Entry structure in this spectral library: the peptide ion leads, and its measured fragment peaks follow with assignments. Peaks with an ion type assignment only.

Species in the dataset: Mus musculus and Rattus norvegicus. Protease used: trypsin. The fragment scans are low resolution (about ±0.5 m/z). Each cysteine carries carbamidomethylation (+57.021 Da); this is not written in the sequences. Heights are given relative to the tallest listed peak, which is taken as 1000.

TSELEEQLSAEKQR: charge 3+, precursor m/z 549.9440
188.9 ... 36 "b2"
300.0 ... 66 "b3-H2O"
480.4 ... 77 "y8²⁺"
600.4 ... 105 "b11-H2O²⁺ or y10-H2O²⁺"
609.3 ... 470 "y10²⁺ or b11²⁺"
631.3 ... 63 "y5"
665.9 ... 712 "y11²⁺"
718.2 ... 82 "y6"
721.3 ... 173 "y12-H2O²⁺"
730.4 ... 1000 "y12²⁺"
773.8 ... 158 "y13²⁺"
799.4 ... 83 "b7-H2O"
P(correct): 0.99

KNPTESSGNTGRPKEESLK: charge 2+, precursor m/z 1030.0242
830.6 ... 194 "y7"
857.0 ... 168 "b16²⁺"
860.6 ... 91 "y16²⁺"
909.0 ... 1000 "y17²⁺"
966.1 ... 602 "y18²⁺"
1229.6 ... 172 "b12"
1315.8 ... 110 "y12"
1326.8 ... 90 "b13"
1454.9 ... 104 "b14"
1472.8 ... 87 "y14-NH3"
1489.9 ... 302 "y14"
1817.0 ... 205 "y17"
P(correct): 0.99